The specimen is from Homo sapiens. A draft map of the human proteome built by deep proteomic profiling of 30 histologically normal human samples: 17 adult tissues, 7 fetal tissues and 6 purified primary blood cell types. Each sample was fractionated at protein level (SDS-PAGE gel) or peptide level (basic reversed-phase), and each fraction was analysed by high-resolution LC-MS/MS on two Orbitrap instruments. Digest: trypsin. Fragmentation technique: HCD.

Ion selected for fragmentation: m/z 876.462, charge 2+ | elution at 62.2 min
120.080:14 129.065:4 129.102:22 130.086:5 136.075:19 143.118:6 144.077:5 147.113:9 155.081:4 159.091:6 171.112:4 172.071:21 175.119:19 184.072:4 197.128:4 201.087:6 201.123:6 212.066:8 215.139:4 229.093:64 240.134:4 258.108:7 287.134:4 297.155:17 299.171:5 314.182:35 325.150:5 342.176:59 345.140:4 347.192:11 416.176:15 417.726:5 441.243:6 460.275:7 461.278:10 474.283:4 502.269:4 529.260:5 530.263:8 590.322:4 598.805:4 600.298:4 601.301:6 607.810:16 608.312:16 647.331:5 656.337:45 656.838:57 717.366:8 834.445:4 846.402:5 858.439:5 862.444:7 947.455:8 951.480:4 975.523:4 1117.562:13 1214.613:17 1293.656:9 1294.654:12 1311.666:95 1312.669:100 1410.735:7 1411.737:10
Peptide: (carb)-QGIVPPGLTENELWR
ID confidence: confident
Could also be: n/a
PTMs: carbamylation on the N-terminus; Calculated mass: 1750.9002 Da; Matched intensity: 75%; Cleavages seen: 11 of 14; Organism: Homo sapiens; Neutral mass: 1750.909 Da; Order not fixed by the main ion series: G7-L8, N11-E12, L13-W14
Peak identities:
120.080 14 ?
129.065 4 ?
129.102 22 ?
130.086 5 ?
136.075 19 ?
143.118 6 int GI-CO
144.077 5 a1
147.113 9 ?
155.081 4 int PG
159.091 6 immonium W
171.112 4 int GI
172.071 21 b1
175.119 19 y1
184.072 4 ?
197.128 4 int VP
201.087 6 ?
201.123 6 ?
212.066 8 b2-NH3
215.139 4 int LT
229.093 64 b2
240.134 4 ?
258.108 7 ?
287.134 4 ?
297.155 17 ?
299.171 5 ?
314.182 35 a3
325.150 5 b3-NH3
342.176 59 b3
345.140 4 int TEN
347.192 11 ?
416.176 15 ?
417.726 5 ?
441.243 6 b4
460.275 7 ?
461.278 10 ?
474.283 4 y3
502.269 4 ?
529.260 5 ?
530.263 8 ?
590.322 4 ?
598.805 4 y10-H2O++
600.298 4 ?
601.301 6 ?
607.810 16 y10++
608.312 16 y10++ isotope
647.331 5 y11-H2O++
656.337 45 y11++
656.838 57 y11++ isotope
717.366 8 y5
834.445 4 ?
846.402 5 y6
858.439 5 ?
862.444 7 ?
947.455 8 y7
951.480 4 ?
975.523 4 ?
1117.562 13 y9
1214.613 17 y10
1293.656 9 y11-H2O
1294.654 12 y11-H2O isotope
1311.666 95 y11
1312.669 100 y11 isotope
1410.735 7 y12
1411.737 10 y12 isotope